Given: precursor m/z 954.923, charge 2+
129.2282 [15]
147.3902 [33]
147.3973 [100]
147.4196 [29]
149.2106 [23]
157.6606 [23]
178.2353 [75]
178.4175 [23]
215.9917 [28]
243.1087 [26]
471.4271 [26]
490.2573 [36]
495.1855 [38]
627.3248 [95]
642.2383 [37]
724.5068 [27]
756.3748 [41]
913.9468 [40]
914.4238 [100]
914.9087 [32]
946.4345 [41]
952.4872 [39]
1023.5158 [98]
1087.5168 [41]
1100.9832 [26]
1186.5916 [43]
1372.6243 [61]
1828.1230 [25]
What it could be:
- QNTEGEYAM(ox)LEHESVR [0.90]
Bonds covered: 5 of 15
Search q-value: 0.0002
Source protein: Isocitrate dehydrogenase [NAD] subunit gamma, mitochondrial-like (LOC113502727, A0A7E5WHI0)
Species: Trichoplusia ni
Ion assignments:
mz,ion
490.2573,y4
627.3248,y5
756.3748,y6
1087.5168,y9
243.1087,b2
952.4872,y8-CH4SO
1023.5158,y9-CH4SO
1186.5916,y10-CH4SO
642.2383,b6-NH3

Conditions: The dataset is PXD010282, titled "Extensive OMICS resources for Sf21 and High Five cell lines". The study's record names Spodoptera frugiperda and Trichoplusia ni. Recorded for this sample: strain: High Five; material: cells; extract: tryptic peptides, high pH reversed-phase prefractionated; method: MaxQuant Andromeda peak list, HCD FTMS. Cleavage enzyme: trypsin. Fragment m/z values are singly charged equivalents where a charge could be assigned, and as recorded otherwise.